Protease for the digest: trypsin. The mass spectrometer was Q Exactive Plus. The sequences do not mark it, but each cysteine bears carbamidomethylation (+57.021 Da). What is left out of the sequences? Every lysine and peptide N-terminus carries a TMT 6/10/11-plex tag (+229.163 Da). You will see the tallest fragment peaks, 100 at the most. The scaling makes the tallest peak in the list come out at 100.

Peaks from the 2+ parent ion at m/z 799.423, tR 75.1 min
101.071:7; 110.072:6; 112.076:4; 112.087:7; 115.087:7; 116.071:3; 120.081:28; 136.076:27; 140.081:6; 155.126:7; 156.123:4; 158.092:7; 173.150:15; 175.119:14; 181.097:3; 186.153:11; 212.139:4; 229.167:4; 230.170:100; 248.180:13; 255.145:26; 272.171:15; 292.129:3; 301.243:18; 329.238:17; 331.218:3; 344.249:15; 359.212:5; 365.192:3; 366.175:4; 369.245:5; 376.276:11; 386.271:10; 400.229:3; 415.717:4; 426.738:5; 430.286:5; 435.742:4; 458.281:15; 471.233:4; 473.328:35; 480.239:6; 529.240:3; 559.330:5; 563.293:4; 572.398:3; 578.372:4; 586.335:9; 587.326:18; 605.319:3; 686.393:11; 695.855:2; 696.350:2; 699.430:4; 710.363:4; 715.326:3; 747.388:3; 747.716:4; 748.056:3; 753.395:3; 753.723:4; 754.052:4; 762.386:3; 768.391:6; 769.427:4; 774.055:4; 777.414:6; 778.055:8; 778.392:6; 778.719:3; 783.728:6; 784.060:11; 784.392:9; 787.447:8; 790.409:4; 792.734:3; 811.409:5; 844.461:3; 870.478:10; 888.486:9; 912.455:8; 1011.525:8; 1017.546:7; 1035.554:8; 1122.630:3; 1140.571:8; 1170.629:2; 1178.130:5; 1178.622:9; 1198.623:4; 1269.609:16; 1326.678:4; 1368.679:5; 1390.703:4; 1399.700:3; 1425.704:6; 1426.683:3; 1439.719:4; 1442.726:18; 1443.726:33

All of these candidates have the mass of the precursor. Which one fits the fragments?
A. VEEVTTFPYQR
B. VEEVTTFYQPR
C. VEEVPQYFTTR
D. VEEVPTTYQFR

Answer: B, VEEVTTFYQPR.

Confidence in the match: almost certain
Explained peaks: immonium Q at 101.071, immonium R-NH3 at 112.087, immonium F at 120.081, immonium Y at 136.076, y1-NH3 at 158.092, y1 at 175.119, tag ion at 230.170, y2-NH3 at 255.145, y2 at 272.171, a1 at 301.243, b1 at 329.238, y3 at 400.229, a2 at 430.286, b2 at 458.281, a3 at 559.330, y4 at 563.293, b3 at 587.326, b4 at 686.393, y5 at 710.363, b5-H2O at 769.427, b5 at 787.447, y6 at 811.409, b6-H2O at 870.478, b6 at 888.486, y7 at 912.455, y8 at 1011.525, b7-H2O at 1017.546, b7 at 1035.554, y9 at 1140.571, a8 at 1170.629, b8 at 1198.623, y10 at 1269.609, b9 at 1326.678